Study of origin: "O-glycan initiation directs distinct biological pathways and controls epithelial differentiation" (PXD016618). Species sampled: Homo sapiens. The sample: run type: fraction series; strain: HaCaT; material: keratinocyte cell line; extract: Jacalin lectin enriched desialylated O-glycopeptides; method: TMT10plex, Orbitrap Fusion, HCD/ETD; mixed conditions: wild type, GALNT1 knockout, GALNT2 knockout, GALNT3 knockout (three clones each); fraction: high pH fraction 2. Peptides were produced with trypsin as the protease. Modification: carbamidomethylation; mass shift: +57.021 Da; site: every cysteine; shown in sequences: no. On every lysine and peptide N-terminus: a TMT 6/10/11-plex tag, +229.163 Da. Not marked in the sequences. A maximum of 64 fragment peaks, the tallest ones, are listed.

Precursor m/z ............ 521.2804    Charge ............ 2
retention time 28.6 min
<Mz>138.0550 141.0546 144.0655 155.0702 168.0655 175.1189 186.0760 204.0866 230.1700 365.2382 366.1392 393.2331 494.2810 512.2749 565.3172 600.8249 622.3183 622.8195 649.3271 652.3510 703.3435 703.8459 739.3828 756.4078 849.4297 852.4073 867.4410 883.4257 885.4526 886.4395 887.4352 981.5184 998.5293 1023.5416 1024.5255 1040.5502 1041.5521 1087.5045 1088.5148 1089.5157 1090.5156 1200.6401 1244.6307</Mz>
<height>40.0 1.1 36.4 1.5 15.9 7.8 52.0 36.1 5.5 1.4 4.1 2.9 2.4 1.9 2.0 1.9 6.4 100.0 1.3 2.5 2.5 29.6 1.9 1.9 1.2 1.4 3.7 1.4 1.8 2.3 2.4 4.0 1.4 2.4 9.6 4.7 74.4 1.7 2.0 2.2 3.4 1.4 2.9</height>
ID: YTASSQR (90%)
Elemental formula: C41[13C]4H73N12[15N]O15
Calculated monoisotopic mass: 1040.5454 Da
Matched intensity: 23%
Backbone bonds with an ion: 6 of 6
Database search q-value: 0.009
Species: Homo sapiens
Order taken from the database: none
Fragment assignments:
y1 175.1189
y6 649.3271
b1 393.2331
b2 494.2810
b3 565.3172
b4 652.3510
b5 739.3828
b6 867.4410
b6-H2O 849.4297
a1 365.2382
parent-H2O++ 512.2749
parent 1041.5521
intact tag 230.1700